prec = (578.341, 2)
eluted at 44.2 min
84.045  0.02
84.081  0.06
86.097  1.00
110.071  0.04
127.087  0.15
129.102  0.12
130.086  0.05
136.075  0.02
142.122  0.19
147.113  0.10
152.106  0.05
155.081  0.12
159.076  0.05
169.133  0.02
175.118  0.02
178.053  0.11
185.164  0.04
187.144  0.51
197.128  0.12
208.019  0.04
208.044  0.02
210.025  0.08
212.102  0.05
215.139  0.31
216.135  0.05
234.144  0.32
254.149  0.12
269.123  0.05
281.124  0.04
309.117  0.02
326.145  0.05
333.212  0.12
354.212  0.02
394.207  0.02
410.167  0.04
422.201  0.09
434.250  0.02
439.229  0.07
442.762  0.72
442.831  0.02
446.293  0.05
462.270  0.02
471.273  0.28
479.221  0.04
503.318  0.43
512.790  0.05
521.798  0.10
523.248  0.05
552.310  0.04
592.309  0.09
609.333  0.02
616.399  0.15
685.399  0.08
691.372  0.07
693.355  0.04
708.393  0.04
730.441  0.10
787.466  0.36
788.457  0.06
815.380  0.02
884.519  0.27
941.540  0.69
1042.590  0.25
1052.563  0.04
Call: ITGPGNIGLVSK, 0.99
Modified residues: none
Chemical formula: C51H90N14O16
Monoisotopic mass: 1154.6659 Da
Share of listed intensity explained: 84%
Backbone bonds with an ion: 11 of 11
Protein match: Succinate--CoA ligase [ADP-forming] subunit alpha (sucD, A0A9R0U686)
Position in protein: 148-159
Species: Amycolatopsis mediterranei
Neutral mass: 1154.667 Da
Ions assigned: immonium K-17 84.081, immonium L/I 86.097, int GP-28 127.087, y1-18 129.102, y1-17 130.086, y1 147.113, int GP 155.081, int TG 159.076, a2 187.144, b2-18 197.128, int GPG 212.102, b2 215.139, y2-18 216.135, y2 234.144, b3-18 254.149, int PGN 269.123, int GPGN 326.145, y3 333.212, y9-17(2+) 434.250, int PGNIG 439.229, y9(2+) 442.762, y4 446.293, y10-18(2+) 462.270, y10(2+) 471.273, y5 503.318, y11-18(2+) 512.790, y11(2+) 521.798, b6-17 523.248, int PGNIGL 552.310, y6 616.399, b8-17 693.355, y7 730.441, y8 787.466, y9 884.519, y10 941.540, y11 1042.590

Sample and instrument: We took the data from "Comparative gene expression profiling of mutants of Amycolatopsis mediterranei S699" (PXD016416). The biological source of the sample is Amycolatopsis mediterranei S699. Sample conditions: material: cells. For digestion, trypsin was used. Instrument: Q Exactive.